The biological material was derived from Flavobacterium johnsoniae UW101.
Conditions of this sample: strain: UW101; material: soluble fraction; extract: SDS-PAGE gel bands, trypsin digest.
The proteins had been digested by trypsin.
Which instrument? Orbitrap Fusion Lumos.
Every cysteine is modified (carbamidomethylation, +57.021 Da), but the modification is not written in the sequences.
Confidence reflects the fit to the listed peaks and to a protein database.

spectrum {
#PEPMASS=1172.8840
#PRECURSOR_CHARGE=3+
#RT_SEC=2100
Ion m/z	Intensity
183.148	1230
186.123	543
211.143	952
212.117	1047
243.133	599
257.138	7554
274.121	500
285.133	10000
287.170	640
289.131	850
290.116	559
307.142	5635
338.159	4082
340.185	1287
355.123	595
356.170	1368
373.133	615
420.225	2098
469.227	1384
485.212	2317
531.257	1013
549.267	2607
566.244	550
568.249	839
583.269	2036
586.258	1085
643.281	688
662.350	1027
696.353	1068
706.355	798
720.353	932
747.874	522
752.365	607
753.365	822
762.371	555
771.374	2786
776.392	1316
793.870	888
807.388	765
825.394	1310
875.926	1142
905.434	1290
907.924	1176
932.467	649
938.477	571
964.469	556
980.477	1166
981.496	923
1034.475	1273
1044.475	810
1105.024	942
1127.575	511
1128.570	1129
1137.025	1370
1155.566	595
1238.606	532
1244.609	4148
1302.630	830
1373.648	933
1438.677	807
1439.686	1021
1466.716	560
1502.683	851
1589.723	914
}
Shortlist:
#1 HFAETGKPLFSSHM[Oxidation]IDLSEEPIEENIEICK - firm
Modifications: oxidation on M14
Intensity explained: 83%
Backbone bonds with an ion: 22 of 29
Organism: Flavobacterium johnsoniae
Precursor neutral mass: 3515.630 Da
Peak annotations: b2 (285.13) | a2 (257.14) | y2 (307.14) | y10 (1244.61) | b3-H2O (338.16) | b7 (771.37) | y4 (549.27) | b4 (485.21) | y3 (420.23) | internal PIEEN (583.27) | internal EEPI (469.23) | b20(2+) (1137.03) | b3 (356.17) | y6 (776.39) | y7 (905.43) | internal EPI (340.19) | y8 (1034.48) | internal PL-CO (183.15) | b16(2+) (907.92) | b10 (1128.57) | b5 (586.26) | internal PIEENI (696.35) | y5 (662.35) | b13 (1439.69) | y4-H2O (531.26) | internal PL (211.14) | y11 (1373.65) | b13(2+) (720.35) | y13 (1589.72) | b14(2+) (793.87) | y12 (1502.68) | y2-H2O (289.13) | b5-H2O (568.25) | b12 (1302.63) | b7-H2O (753.37) | b6 (643.28) | internal TGK (287.17) | internal EEN (373.13) | internal IE (243.13) | internal EEN-H2O (355.12) | y2-NH3 (290.12) | b17(2+) (964.47) | internal GK (186.12) | internal IC (274.12)